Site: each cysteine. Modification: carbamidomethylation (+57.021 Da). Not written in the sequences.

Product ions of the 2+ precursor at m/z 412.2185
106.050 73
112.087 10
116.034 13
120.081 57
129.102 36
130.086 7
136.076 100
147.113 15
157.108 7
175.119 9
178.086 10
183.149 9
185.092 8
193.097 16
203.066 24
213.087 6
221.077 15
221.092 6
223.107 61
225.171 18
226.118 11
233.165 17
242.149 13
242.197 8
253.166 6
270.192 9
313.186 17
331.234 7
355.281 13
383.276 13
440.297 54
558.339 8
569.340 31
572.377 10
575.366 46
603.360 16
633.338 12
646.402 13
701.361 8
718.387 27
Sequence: RLLGYDS, probability 99%
Precursor error: -1.4 ppm | Explained intensity: 53% | Bond coverage: 5 of 6 | From protein: Uncharacterized protein (Synpcc7942_0862, Q31PX7) | Protein positions: 119-125 | Organism: Synechococcus elongatus | Observed mass: 822.422 Da | Order not shown by the fragments: R1-L2
Peak assignments:
106.050 73 y1
112.087 10 imm. R-NH3
116.034 13 unknown
120.081 57 unknown
129.102 36 unknown
130.086 7 unknown
136.076 100 imm. Y
147.113 15 unknown
157.108 7 unknown
175.119 9 unknown
178.086 10 unknown
183.149 9 unknown
185.092 8 unknown
193.097 16 int(GY-CO)
203.066 24 y2-H2O
213.087 6 unknown
221.077 15 y2
221.092 6 int(GY)
223.107 61 unknown
225.171 18 unknown
226.118 11 unknown
233.165 17 unknown
242.149 13 unknown
242.197 8 a2
253.166 6 b2-NH3
270.192 9 b2
313.186 17 unknown
331.234 7 unknown
355.281 13 a3
383.276 13 b3
440.297 54 b4
558.339 8 unknown
569.340 31 unknown
572.377 10 unknown
575.366 46 a5
603.360 16 b5
633.338 12 unknown
646.402 13 unknown
701.361 8 b6-NH3
718.387 27 b6

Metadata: The sample originates from Synechococcus elongatus PCC 7942 = FACHB-805. The sample: strain: PCC 7942; material: isolated thylakoid membranes; genotype: wild type; medium: BG11; treatment: growth light (40 µmol photons m-2 s-1); time: 14 days. Digestion was done with trypsin. Data were collected on Q Exactive.